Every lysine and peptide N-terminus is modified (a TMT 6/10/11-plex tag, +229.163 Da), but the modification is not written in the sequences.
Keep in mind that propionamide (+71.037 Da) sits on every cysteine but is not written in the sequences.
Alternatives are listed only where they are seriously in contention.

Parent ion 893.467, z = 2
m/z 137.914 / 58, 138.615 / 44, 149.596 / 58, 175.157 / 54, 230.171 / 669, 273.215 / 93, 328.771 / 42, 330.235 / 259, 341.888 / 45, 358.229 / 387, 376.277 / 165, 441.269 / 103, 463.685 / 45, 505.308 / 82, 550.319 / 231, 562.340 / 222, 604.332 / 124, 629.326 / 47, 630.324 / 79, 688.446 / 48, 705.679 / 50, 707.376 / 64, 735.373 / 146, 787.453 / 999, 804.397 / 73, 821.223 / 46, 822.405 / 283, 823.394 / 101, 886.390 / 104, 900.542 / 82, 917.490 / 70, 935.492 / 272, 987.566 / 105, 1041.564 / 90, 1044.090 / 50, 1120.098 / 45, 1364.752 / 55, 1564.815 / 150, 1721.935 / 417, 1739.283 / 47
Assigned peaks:
- 376.277: y1
- 562.340: y3
- 787.453: y5
- 900.542: y6
- 987.566: y7
- 358.229: b1
- 735.373: b4-CH4SO
- 822.405: b5-CH4SO
- 935.492: b6-CH4SO
- 330.235: a1
- 230.171: cleaved tag
Interpretation: QMYM(ox)SLPQGEK
Confidence: 0.65
Close rivals: QM(ox)YMSLPQGEK, probability 0.35
Neutral mass: 1784.919 Da

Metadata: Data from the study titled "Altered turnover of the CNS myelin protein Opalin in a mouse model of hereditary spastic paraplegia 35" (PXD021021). The sample derives from Mus musculus. Experimental condition: material: brain myelin; mixed conditions: wild type and FA2H knockout at 6, 13 and 17 months. Protease: trypsin. Measured on LTQ Orbitrap Velos. These are deconvoluted peaks, so an ion of higher charge, the precursor included, can appear at its 1+ m/z.